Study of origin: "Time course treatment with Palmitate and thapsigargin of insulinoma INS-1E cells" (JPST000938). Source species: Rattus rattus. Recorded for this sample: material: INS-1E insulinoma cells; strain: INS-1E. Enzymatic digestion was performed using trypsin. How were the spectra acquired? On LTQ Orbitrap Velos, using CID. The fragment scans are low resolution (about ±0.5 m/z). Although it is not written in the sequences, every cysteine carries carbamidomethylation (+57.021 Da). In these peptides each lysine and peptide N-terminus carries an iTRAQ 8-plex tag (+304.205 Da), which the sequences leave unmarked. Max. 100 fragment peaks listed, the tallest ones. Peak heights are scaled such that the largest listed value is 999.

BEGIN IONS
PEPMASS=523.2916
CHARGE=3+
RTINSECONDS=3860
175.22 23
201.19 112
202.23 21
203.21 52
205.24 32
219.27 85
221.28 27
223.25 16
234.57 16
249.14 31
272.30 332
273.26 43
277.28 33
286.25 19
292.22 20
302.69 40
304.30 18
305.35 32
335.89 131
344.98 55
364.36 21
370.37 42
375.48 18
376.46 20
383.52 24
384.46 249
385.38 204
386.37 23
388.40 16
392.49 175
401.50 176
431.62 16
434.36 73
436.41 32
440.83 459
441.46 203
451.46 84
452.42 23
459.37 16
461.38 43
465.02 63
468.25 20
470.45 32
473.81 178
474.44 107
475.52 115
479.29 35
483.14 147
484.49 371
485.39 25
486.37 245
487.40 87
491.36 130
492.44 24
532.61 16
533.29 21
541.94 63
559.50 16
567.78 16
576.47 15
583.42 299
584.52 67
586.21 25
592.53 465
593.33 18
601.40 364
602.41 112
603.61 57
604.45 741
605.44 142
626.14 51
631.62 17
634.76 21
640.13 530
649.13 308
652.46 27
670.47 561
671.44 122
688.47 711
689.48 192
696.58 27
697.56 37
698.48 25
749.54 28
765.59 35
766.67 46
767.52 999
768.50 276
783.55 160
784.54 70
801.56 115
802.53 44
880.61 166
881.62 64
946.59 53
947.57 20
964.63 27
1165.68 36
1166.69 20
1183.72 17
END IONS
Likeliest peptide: EGLYLSDTLPR (very high)
PTMs: only the fixed ones; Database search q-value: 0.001; Observed mass: 1566.853 Da; Residues whose order the peaks leave open: none
Fragment annotation: y1 +R (175.22), y2 +P (272.30), y3 +L (385.38), y4 +T (486.37), y5 +D (601.40), y6 +S (688.47), y6++ (344.98), y7 +L (801.56), y7++ (401.50), y8 +Y (964.63), y8++ (483.14), b1 +E (434.36), b2 +G (491.36), b3 +L (604.45), b4 +Y (767.52), b4++ (384.46), b5 +L (880.61), b5++ (440.83), b6++ +S (484.49), b7++ +D (541.94), b8 +T (1183.72), b8++ (592.53), b9++ +L (649.13), b10++ +P (697.56), y6-H2O++ (335.89), y7-H2O (783.55), y7-H2O++ (392.49), y8-H2O (946.59), y8-H2O++ (473.81), b4-H2O (749.54), b6-H2O++ (475.52), b8-H2O (1165.68), b9-H2O++ (640.13), b8-H2O++ or y5-H2O (583.42), y3 isotope (386.37), y4 isotope (487.40), b2 isotope (492.44), y5 isotope (602.41), b3 isotope (605.44), y6 isotope (689.48), b4 isotope (768.50), y7 isotope (802.53), b5 isotope (881.62), y8-H2O isotope (947.57), b8-H2O isotope (1166.69)